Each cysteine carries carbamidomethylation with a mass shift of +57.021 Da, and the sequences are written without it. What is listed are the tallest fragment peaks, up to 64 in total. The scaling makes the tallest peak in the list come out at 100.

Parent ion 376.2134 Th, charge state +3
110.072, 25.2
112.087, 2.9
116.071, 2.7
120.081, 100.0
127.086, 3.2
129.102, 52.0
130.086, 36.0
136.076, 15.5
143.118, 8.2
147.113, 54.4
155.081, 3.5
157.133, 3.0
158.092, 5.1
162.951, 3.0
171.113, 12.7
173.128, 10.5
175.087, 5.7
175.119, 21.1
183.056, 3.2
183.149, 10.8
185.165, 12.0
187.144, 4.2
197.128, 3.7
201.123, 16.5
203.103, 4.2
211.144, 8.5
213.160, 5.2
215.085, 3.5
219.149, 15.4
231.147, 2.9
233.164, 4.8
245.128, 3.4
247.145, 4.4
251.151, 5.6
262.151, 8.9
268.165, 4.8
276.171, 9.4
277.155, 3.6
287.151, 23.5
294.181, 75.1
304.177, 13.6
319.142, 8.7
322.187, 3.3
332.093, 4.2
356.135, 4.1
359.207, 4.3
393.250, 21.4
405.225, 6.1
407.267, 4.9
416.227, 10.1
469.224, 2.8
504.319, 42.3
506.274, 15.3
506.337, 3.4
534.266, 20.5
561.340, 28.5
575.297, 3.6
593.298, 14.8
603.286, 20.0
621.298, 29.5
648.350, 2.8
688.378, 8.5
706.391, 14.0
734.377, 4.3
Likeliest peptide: FRTESLVFK (prob. 99%)
Modifications: none; Formula: C53H83N13O14; Theoretical neutral mass: 1125.6182 Da; Explained intensity: 64%; Bond coverage: 7 of 8; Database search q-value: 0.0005; Measured neutral mass: 1125.618 Da; Residues the ladder does not order: F1-R2
Fragment matches: 147.113 -> y1, 294.181 -> y2, 393.250 -> y3, 197.128 -> y3(2+), 506.337 -> y4, 304.177 -> b2, 405.225 -> b3, 534.266 -> b4, 621.298 -> b5, 734.377 -> b6, 129.102 -> y1-18, 130.086 -> y1-17, 276.171 -> y2-18, 277.155 -> y2-17, 287.151 -> b2-17, 603.286 -> b5-18, 506.274 -> a4, 706.391 -> a6, 173.128 -> internal SL-28, 185.165 -> internal LV-28, 201.123 -> internal SL, 213.160 -> internal LV, 219.149 -> internal VF-28, 247.145 -> internal VF, 112.087 -> Imm-R-17, 120.081 -> Imm-F

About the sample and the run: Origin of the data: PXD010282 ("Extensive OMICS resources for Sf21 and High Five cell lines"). Species listed for the study: Spodoptera frugiperda and Trichoplusia ni. Sample conditions: strain: Sf21; material: cells; extract: tryptic peptides, high pH reversed-phase prefractionated; method: MaxQuant Andromeda peak list, HCD FTMS. The digestion used trypsin. Fragments with a clear isotope pattern were recalculated as singly charged ions.